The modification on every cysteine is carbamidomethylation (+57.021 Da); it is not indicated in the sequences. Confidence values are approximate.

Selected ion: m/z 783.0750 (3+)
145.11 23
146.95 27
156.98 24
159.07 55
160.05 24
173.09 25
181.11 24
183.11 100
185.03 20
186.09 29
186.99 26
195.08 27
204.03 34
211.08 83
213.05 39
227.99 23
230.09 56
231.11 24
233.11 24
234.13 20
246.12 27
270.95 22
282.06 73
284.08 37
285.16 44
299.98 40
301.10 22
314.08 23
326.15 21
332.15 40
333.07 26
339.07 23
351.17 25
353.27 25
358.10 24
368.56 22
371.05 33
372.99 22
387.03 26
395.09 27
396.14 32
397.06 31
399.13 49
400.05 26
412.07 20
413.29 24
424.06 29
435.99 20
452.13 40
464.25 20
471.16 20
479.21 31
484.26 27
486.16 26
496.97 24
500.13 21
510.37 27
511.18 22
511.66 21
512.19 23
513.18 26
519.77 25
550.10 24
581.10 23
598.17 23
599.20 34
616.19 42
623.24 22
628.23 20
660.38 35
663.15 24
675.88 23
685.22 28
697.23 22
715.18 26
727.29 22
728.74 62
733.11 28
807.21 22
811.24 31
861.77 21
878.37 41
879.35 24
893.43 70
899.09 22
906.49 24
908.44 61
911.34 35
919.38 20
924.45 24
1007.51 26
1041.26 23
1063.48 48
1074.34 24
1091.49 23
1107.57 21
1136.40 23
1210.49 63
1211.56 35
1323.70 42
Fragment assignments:
y1: 146.95
y2: 204.03
y3: 332.15
y4: 479.21
y5: 616.19
y6: 715.18
y6^2: 358.10
y7: 878.37
y9: 1063.48
y10: 1210.49
y11: 1323.70
y16^2: 919.38
b2: 211.08
b3: 282.06
b10: 911.34
y3-H2O: 314.08
y5-H2O: 598.17
a2: 183.11
b11^2 or y13^3: 513.18
y7 M+1: 879.35
y10 M+1: 1211.56
Top hit: PLAAASPDSTLLFNAYVHFQGK - very strong, 99%
Modified residues: none
Molecular formula: C109H163N27O31
Calculated monoisotopic mass: 2346.2008 Da
Precursor mass error: +1.0 ppm
Matched intensity: 28%
Bond coverage: 14 of 21
Neutral mass: 2346.203 Da
Order not shown by the fragments: P1-L2, A4-S6, P7-T10, N14-A15

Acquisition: Protein cleavage by trypsin. Fragmentation mode: HCD. MS2 resolution: low (0.5 m/z tolerance).